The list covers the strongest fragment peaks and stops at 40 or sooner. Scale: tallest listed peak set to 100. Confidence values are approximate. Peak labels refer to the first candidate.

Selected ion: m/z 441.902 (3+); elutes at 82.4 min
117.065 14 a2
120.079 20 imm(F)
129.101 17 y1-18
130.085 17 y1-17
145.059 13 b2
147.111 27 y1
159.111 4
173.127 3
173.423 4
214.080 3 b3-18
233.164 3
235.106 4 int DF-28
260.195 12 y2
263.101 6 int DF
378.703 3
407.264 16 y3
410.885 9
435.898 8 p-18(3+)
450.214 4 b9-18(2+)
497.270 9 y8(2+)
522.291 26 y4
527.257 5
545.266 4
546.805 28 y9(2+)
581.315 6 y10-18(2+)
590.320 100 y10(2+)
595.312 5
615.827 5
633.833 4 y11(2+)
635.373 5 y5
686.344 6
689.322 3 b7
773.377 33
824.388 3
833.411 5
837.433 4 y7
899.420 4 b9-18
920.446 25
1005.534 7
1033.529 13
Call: GSSVRDSLDFIK 99%
Monoisotopic mass: 1322.6830 Da
Share of listed intensity explained: 72%
Cleavages seen: 10 of 11
Source protein: DUF2291 domain-containing protein (WMQ36_02010, A0ABV1D1X2)
Taxon: Enterocloster hominis
Measured neutral mass: 1322.684 Da
Residues whose order the peaks leave open: D6-S7

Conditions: Sample conditions: material: cell lysate; treatment: vehicle (DMSO); time: 4 h. Digestion was done with trypsin. Instrument | Orbitrap Fusion.